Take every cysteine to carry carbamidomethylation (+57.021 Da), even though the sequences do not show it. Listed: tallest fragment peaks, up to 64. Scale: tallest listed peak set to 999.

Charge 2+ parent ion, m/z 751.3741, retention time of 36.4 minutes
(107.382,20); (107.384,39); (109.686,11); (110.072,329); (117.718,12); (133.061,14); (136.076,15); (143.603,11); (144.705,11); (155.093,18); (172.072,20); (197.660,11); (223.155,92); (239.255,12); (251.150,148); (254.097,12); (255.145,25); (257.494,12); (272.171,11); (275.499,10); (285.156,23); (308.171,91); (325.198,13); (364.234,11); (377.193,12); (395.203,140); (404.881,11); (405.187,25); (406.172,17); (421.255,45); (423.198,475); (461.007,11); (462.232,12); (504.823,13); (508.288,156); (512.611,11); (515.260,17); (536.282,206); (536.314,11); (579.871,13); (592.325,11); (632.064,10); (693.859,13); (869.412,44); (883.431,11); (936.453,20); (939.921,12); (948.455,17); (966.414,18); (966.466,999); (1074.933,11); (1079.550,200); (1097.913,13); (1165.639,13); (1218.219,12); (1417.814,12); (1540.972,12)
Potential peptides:
  N(+0.98)GLHLPSYSPYPR (75%)
Neutral mass: 1500.734 Da
Fragment ions:
966.466	y8
423.198	b4
110.072	Imm-H
536.282	b5
1079.550	y9
508.288	a5
251.150	internal LH
395.203	a4
223.155	internal LH-CO
308.171	internal GLH
421.255	internal GLHL
869.412	y7
255.145	y2-NH3
405.187	b4-H2O
948.455	y8-H2O
515.260	y4-NH3
406.172	b4-NH3
136.076	Imm-Y
693.859	y12 2+
272.171	y2
883.431	b8
364.234	internal LHL

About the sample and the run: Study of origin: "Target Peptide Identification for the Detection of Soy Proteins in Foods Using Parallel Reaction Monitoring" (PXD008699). The sample material stems from Glycine max. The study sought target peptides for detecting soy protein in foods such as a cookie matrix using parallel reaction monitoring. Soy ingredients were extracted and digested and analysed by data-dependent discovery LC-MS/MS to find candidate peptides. Conditions of this sample: material: seed (soy ingredient); extract: Tris-HCl urea DTT PVPP buffer, tryptic digest. Digestion protease: trypsin. Acquisition: HCD on Q Exactive.